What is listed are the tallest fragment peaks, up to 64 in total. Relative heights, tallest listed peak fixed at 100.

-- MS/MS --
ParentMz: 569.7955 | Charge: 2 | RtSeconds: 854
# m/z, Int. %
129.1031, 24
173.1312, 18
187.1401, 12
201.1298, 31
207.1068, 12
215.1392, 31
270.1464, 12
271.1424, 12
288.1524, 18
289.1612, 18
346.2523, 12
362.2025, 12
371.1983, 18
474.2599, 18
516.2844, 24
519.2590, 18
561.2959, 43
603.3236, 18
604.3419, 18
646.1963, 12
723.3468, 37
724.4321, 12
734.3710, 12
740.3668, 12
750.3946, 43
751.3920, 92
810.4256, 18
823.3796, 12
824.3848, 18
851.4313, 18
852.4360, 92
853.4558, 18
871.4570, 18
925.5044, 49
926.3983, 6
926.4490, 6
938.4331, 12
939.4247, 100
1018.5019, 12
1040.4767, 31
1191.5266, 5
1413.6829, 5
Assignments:
289.16 y2 +NR
516.28 y4 +QV
603.32 y5 +S
750.39 y6 +F
851.43 y7 +T
288.15 b3 +SSL
474.26 y8-NH3++
270.15 b3-H2O
371.20 b4-H2O
Match: SSLTFSQVNR - 0.99
Calculated mass: 1137.5778 Da
Precursor error: -1.2 ppm
Share of listed intensity explained: 19%
Observed mass: 1137.576 Da
Residues the ladder does not order: S1-L3, Q7-V8, N9-R10

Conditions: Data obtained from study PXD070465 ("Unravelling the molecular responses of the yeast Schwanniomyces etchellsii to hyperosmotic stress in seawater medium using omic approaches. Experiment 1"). Experimental condition: organism: Schwanniomyces etchellsii; strain: CECT 11406; material: yeast cells. Digest: trypsin. The spectra were recorded on TripleTOF 6600+.